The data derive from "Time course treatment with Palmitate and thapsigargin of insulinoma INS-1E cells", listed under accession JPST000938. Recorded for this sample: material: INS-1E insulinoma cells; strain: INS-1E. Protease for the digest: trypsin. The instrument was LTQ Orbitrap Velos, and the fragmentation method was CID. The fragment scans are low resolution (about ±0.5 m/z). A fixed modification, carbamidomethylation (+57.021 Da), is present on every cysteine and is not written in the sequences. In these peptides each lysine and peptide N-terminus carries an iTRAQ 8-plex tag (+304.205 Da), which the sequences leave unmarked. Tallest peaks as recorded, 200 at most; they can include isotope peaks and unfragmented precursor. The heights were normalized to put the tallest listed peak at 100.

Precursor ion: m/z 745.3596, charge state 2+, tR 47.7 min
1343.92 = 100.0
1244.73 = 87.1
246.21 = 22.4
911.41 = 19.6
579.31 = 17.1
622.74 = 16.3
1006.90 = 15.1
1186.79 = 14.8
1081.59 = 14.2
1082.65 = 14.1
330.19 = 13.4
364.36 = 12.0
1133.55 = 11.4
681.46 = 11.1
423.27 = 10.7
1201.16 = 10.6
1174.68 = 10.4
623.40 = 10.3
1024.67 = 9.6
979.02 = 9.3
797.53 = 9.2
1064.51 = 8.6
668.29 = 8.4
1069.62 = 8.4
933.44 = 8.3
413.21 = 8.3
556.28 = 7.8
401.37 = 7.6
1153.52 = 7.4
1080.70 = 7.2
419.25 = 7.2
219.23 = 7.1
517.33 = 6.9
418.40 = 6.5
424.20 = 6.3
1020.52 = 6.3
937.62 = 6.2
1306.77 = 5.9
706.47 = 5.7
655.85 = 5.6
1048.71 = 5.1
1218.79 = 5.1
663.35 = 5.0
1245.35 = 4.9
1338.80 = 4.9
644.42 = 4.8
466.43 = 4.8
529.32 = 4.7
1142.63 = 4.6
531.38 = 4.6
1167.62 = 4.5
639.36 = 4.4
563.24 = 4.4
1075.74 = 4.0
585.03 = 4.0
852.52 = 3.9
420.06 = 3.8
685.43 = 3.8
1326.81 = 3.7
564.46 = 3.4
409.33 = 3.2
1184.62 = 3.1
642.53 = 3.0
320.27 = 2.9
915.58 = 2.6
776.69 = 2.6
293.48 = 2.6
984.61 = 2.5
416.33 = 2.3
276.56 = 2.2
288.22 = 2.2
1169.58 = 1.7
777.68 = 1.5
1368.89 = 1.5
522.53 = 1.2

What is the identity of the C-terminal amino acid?
Glutamine, Q.

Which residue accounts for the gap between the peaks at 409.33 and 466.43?
The two peaks differ by 57.10; this matches glycine (G), residue mass 57.02.

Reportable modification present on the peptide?
Yes, the following: oxidation on M3.

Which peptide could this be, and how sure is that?
1) SEM[+15.9949]ENLGYVQ: 0.99

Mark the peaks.
y2 246.21, y3 409.33, y4 466.43, y5 579.31, b3 668.29, b4 797.53, b5 911.41, b6 1024.67, b7 1081.59, b8 1244.73, b9 1343.92, b7-NH3 1064.51, b9-NH3 1326.81, a1 364.36

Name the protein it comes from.
Zinc finger matrin-type protein 3 (Zmat3, O08781, Rattus norvegicus), residues 280 to 289.

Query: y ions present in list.
y2, y3, y4 and y5.

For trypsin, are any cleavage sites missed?
Missed sites: 0.

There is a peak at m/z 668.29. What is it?
m/z 668.29 represents b3, namely the first 3 residues (SEM), charge 1+.